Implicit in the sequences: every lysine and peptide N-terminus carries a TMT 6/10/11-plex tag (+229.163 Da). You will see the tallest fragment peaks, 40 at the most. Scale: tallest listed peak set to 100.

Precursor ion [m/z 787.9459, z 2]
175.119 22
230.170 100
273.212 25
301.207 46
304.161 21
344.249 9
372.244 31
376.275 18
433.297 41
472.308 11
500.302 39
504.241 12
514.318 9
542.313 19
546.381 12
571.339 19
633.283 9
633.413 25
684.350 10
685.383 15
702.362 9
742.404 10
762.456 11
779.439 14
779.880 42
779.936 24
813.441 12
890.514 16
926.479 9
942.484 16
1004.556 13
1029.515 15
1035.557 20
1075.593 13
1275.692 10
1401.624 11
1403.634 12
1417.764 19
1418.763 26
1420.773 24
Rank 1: AAQANGAESIGK, 99%
PTMs: only the fixed ones
Precursor error: -3.6 ppm
Intensity explained: 65%
Bonds covered: 11 of 11
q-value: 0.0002
Precursor neutral mass: 1573.877 Da
Stretches of unproven order: none
Fragment ions: cleaved tag = 230.17 | a(1) = 273.21 | b(1) = 301.21 | a(2) = 344.25 | b(2) = 372.24 | y(1) = 376.28 | y(2) = 433.30 | a(3) = 472.31 | b(3) = 500.30 | y(3) = 546.38 | b(4) = 571.34 | y(4) = 633.41 | b(5) = 685.38 | b(6) = 742.40 | y(5) = 762.46 | precursor-NH3++ = 779.44 | precursor-NH3++ isotope = 779.94 | b(7) = 813.44 | y(7) = 890.51 | b(8) = 942.48 | y(8) = 1004.56 | b(9) = 1029.52 | y(9) = 1075.59

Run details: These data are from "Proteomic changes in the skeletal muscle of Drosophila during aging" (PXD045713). The biological material was derived from Drosophila melanogaster. Sample details: run type: fraction series; strain: w1118; material: thorax (skeletal muscle), male; mixed conditions: age 1 week and 8 weeks; fraction: 12. Cleaved with trypsin. The spectra come from Orbitrap Fusion, and fragmentation was by HCD.